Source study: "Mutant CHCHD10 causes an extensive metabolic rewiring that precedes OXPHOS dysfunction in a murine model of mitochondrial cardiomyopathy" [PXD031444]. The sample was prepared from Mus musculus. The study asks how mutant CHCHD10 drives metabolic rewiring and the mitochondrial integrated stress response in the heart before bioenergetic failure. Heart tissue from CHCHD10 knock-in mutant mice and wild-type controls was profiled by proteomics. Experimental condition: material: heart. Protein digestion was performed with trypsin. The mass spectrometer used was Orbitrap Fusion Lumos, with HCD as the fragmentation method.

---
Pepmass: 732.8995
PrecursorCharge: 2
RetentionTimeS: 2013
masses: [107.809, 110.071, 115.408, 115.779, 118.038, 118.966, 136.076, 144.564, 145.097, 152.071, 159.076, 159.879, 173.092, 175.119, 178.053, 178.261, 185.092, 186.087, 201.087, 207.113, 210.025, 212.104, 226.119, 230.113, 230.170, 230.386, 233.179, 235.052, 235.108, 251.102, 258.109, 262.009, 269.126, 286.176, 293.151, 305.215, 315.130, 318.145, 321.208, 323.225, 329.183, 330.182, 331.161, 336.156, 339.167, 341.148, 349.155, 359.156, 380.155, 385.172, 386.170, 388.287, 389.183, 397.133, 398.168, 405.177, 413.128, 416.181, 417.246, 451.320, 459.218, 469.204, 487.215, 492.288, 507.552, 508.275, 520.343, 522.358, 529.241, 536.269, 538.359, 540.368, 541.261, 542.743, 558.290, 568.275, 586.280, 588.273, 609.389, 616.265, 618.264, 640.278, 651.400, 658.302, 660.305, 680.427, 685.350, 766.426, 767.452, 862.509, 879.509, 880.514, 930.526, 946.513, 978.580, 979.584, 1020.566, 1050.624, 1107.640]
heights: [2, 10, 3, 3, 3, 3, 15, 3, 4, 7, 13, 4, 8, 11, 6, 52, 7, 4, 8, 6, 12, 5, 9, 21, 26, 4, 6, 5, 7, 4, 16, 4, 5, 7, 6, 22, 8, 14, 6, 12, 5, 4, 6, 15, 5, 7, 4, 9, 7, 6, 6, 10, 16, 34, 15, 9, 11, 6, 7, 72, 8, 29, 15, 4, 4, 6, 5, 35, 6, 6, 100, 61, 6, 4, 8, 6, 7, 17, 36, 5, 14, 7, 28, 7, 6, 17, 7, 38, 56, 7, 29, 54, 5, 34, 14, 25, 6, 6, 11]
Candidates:
  TGAEGAVLDEAK(+304.21) (confidence 99%)
Modified residues: a TMTpro tag on K12
Calculated monoisotopic mass: 1463.7792 Da
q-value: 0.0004
Observed mass: 1463.784 Da
Fragment assignments: 159.076 -> b2, 212.104 -> b3-H2O, 230.113 -> b3, 258.109 -> GAE internal, 305.215 -> cleaved tag, 315.130 -> GAEG internal, 331.161 -> a4, 341.148 -> b4-H2O, 359.156 -> b4, 398.168 -> b5-H2O, 416.181 -> b5, 451.320 -> y1, 459.218 -> a6, 469.204 -> b6-H2O, 487.215 -> b6, 522.358 -> y2, 558.290 -> a7, 568.275 -> b7-H2O, 586.280 -> b7, 651.400 -> y3, 766.426 -> y4, 879.509 -> y5, 978.580 -> y6